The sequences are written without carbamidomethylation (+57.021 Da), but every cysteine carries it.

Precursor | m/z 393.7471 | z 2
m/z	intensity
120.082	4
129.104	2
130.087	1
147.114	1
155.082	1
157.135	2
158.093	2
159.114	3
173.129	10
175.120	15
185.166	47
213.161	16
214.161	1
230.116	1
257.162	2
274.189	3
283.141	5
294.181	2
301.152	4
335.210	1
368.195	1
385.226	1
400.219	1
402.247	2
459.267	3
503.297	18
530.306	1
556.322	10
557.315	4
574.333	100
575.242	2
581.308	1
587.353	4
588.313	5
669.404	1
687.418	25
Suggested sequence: VLATQVR (confidence 99%)
Molecular formula: C34H63N11O10; Precursor mass error: +4.7 ppm; Explained intensity: 84%; Backbone bonds with an ion: 6 of 6; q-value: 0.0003; Precursor neutral mass: 785.480 Da
Explained peaks: y1 (175.12) | y2 (274.19) | y3 (402.25) | y4 (503.30) | y5 (574.33) | y6 (687.42) | b2 (213.16) | y1-NH3 (158.09) | y2-NH3 (257.16) | y3-NH3 (385.23) | y5-H2O (556.32) | y6-H2O (669.40) | y6-H2O++ (335.21) | a2 (185.17) | int. TQ (230.12) | int. ATQ-H2O (283.14) | int. ATQ (301.15) | int. ATQV (400.22)

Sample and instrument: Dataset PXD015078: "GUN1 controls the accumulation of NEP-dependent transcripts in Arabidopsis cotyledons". Source organism: Arabidopsis thaliana. Sample details: strain: Col-0; genotype: wild type; material: seedlings (cotyledons); treatment: lincomycin; time: 6 days after sowing; extract: soluble protein fraction. The peptides come from proteins digested with trypsin. The data come from Q Exactive.